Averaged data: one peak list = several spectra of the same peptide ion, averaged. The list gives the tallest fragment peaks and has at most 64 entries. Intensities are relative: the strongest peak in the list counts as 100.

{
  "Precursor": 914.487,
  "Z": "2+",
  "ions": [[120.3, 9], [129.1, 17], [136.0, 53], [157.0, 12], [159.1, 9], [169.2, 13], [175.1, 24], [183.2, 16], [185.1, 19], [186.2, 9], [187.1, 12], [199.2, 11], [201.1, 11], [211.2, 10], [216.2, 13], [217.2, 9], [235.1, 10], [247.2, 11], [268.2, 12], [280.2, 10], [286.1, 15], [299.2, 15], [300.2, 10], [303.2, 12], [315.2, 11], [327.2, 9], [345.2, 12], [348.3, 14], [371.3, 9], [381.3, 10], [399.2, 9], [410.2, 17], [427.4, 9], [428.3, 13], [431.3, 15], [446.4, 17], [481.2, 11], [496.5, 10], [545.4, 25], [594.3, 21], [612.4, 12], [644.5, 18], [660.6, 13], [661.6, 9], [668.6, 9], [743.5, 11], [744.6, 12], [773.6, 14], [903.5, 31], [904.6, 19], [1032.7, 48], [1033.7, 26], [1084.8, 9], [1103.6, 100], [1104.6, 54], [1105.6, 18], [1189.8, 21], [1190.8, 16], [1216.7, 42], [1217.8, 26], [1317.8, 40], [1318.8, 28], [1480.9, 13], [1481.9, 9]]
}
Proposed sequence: IAYYTIAEC(cam)VVVTAVR
Chance of being right: 99%
Other possibilities: none in contention
Bonds covered: 13 of 15
Order not fixed by the main ion series: I1-A2, A14-V15
Annotated peaks:
175.1  y(1)
345.2  y(3)
446.4  y(4)
545.4  y(5)
644.5  y(6)
743.5  y(7)
903.5  y(8)
1032.7  y(9)
1103.6  y(10)
1216.7  y(11)
1317.8  y(12)
1480.9  y(13)
185.1  b(2)
348.3  b(3)
612.4  b(5)
428.3  y(4)-18
594.3  b(5)-18
136.0  immonium Y
904.6  y(8) isotope
1033.7  y(9) isotope
1104.6  y(10) isotope
1217.8  y(11) isotope
1318.8  y(12) isotope
1481.9  y(13) isotope

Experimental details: In terms of species, the sample is from Zea mays. MS/MS fragmentation: HCD. MS2 resolution: low (0.5 m/z tolerance).